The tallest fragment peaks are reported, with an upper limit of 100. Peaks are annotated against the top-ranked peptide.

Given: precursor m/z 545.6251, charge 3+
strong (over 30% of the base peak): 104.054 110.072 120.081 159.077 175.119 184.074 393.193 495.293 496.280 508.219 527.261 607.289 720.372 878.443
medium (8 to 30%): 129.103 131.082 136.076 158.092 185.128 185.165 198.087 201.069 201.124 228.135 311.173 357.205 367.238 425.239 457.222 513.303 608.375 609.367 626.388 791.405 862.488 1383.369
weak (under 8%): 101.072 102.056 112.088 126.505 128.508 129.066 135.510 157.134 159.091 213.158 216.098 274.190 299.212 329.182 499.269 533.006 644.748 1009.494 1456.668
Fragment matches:
101.072 → a1+
104.054 → M immonium
112.088 → R-NH3 immonium
131.082 → internal-SA-CO
157.134 → internal-LA-CO
158.092 → y1-NH3+
159.077 → internal-SA
175.119 → y1+
185.128 → internal-LA
185.165 → internal-LV-CO
198.087 → b2-H2O+
201.124 → internal-SI
213.158 → internal-LV
216.098 → b2+
311.173 → b3-H2O+
329.182 → b3+
393.193 → y3+
425.239 → b4-NH3+
495.293 → b5-H2O+
496.280 → b5-NH3+
508.219 → y4+
513.303 → b5+
607.289 → y5+
608.375 → b6-H2O+
609.367 → b6-NH3+
626.388 → b6+
720.372 → y6+
791.405 → y7+
878.443 → y8+
Matches:
  QSILAIMSALVDSMR: 99%
Explained intensity: 71% | Bond coverage: 11 of 14 | Protein match: Nucleoporin-9 (nup-9, V5IRD3) | Organism: Neurospora crassa | Precursor neutral mass: 1633.853 Da | Stretches of unproven order: Q1-S2, L4-A5, S13-M14

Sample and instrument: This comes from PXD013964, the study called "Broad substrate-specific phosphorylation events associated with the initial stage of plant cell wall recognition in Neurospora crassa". This one is from Neurospora crassa. Recorded for this sample: strain: FGSC 2489; genotype: wild type; medium: Vogel's salts, pre-grown on 2% sucrose; treatment: D-xylose; dose: 2 mM; time: 2 minute. Digested with trypsin. What were the spectra measured on? Q Exactive.